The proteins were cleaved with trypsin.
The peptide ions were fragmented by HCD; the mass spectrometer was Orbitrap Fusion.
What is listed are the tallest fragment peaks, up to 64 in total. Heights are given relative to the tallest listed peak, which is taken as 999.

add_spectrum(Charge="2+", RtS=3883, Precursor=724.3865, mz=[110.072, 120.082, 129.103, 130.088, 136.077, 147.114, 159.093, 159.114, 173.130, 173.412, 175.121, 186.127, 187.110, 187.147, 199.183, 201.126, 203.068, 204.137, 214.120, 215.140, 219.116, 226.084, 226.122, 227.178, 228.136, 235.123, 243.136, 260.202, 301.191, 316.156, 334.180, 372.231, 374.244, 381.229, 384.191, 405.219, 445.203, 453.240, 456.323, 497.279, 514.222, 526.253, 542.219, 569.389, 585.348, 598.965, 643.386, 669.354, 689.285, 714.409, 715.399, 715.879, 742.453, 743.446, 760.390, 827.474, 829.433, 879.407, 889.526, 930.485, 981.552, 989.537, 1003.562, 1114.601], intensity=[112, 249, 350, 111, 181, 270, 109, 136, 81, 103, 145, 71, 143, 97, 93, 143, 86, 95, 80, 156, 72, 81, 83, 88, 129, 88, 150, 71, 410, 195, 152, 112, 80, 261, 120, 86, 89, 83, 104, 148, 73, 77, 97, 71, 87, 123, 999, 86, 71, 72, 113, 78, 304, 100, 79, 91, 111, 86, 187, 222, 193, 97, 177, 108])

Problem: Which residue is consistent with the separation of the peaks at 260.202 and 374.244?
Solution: That is a gap of 114.042, so it matches asparagine (N) (residue mass 114.043).

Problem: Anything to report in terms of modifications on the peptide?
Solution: No modifications to list.

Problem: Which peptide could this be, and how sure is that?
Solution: SDLENFVPTANIK (confident)

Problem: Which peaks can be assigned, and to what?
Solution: 147.11 y1+, 260.20 y2+, 374.24 y3+, 643.39 y6+, 742.45 y7+, 889.53 y8+, 1003.56 y9+, 203.07 b2+, 316.16 b3+, 445.20 b4+, 129.10 y1-H2O+, 130.09 y1-NH3+, 1114.60 y10-H2O+, 542.22 b5-NH3+, 689.29 b6-NH3+, 715.88 parent-NH3++, 384.19 int(PTAN), 497.28 int(PTANI), 120.08 F immonium